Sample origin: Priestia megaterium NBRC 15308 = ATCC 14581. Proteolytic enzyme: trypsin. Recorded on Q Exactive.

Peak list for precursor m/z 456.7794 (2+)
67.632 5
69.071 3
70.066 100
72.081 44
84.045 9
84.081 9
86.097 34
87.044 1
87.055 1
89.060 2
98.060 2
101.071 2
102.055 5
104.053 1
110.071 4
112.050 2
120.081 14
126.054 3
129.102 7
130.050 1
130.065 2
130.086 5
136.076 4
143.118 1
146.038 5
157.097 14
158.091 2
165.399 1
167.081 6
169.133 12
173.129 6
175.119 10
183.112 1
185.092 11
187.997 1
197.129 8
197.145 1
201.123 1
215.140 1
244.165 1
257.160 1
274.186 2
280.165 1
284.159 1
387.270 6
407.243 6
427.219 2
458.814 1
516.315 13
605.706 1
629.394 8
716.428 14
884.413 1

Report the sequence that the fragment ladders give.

Neutral precursor mass: 911.544 Da, from m/z 456.7794 at charge 2+.

In the y series, reading runs from the C-terminus and begins at water plus a proton (19.018):
y1 175.119: +156.101 = R
y2 274.186: +99.067 = V
y3 387.270: +113.084 = L/I
y4 516.315: +129.045 = E
y5 629.394: +113.079 = L/I
y6 716.428: +87.034 = S
Last y -> MH+ (whole peptide): 196.12 = maybe P + V; order not shown

b ions read from the N-terminal end; the starting point is a proton (1.007):
b2 197.129: +196.122 = maybe P + V; order not shown
b3 284.159: +87.030 = S

The steps fix <gap 196.122>SLELVR, where a mass stands for residues that they leave open. L = Leu or Ile.

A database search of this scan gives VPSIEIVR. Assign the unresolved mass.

VP accounts for the 196.122 gap (calc. 196.121).
Calculated mass 911.544 Da; observed 911.544 Da.

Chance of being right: 99%
Marked peaks: 70.07 is P immonium, 72.08 is V immonium, 84.05 is E-H2O immonium, 86.10 is L/I immonium, 102.06 is E immonium, 157.10 is int. PS-CO, 158.09 is y1-NH3, 167.08 is int. PS-H2O, 169.13 is a2, 173.13 is int. SI-CO, 175.12 is y1, 183.11 is int. SI-H2O, 185.09 is int. PS, 197.13 is b2, 201.12 is int. SI, 257.16 is y2-NH3, 274.19 is y2, 284.16 is b3, 387.27 is y3, 407.24 is y7^2, 427.22 is int. PSIE, 516.32 is y4, 629.39 is y5, 716.43 is y6